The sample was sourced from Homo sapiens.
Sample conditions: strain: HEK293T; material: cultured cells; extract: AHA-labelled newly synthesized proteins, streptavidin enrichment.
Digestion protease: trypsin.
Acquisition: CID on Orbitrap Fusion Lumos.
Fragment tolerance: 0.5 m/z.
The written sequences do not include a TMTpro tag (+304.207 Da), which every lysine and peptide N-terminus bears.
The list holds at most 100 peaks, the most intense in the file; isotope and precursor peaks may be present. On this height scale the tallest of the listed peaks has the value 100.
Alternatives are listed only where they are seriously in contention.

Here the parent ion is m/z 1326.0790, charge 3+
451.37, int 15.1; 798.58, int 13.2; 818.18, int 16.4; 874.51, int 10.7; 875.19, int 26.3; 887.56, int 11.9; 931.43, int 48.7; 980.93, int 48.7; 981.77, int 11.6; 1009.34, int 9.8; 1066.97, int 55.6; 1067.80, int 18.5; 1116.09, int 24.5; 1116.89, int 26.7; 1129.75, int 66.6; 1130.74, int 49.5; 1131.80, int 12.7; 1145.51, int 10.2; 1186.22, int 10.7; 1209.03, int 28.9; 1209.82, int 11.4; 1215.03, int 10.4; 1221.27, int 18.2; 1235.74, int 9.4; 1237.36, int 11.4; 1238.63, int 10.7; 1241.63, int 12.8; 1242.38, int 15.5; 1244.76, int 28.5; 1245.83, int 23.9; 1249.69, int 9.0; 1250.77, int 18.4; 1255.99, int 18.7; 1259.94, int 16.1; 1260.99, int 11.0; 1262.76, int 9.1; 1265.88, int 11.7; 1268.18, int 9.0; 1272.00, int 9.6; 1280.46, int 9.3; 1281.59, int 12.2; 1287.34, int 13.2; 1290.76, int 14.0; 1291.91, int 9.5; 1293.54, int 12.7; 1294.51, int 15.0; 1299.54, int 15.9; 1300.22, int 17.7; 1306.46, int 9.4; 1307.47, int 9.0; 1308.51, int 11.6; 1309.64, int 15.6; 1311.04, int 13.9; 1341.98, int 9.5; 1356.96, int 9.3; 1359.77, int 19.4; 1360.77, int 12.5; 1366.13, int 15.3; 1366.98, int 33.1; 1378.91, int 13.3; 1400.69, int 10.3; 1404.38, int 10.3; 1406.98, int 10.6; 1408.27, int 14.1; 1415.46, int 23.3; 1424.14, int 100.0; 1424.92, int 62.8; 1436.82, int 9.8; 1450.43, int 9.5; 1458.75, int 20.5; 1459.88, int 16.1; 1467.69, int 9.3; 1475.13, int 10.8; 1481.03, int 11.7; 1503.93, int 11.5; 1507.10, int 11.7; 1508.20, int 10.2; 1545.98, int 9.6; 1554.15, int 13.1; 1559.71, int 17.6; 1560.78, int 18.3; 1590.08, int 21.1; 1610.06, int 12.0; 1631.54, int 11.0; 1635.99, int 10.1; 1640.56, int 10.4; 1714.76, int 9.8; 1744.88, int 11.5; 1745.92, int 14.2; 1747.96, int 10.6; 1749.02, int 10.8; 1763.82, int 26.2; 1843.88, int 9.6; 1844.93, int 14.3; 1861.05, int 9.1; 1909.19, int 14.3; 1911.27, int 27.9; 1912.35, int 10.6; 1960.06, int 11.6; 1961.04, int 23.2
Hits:
* NIILEEGKEILVGDVGQ[+0.9840]TVDDPYATFVK (unlikely)
* NIILEEGKEILVGDVGQTVDDPYATFVK as its M+1 isotope (unlikely)
* N[+0.9840]IILEEGKEILVGDVGQTVDDPYATFVK (unlikely)
Labelled peaks for the first candidate: 451.37 is y1, 798.58 is y4, 818.18 is b9++, 887.56 is b5, 931.43 is b11++, 980.93 is y15++ or b12++, 1009.34 is y16++ or b13++, 1066.97 is b14++, 1116.09 is b15++, 1129.75 is y7, 1130.74 is y7 isotope, 1244.76 is y8, 1245.83 is y8 isotope, 1259.94 is b18++, 1309.64 is b19++, 1359.77 is y9, 1360.77 is y9 isotope, 1366.98 is b20++, 1415.46 is b21-H2O++, 1424.14 is b21++, 1458.75 is y10, 1459.88 is y10 isotope, 1481.03 is y22++, 1559.71 is y11, 1560.78 is y11 isotope, 1590.08 is b24++, 1610.06 is y24++, 1631.54 is b25-H2O++, 1640.56 is b25++, 1745.92 is y13, 1747.96 is b10, 1749.02 is b10 isotope, 1763.82 is b27++, 1844.93 is y14, 1861.05 is b11, 1960.06 is y15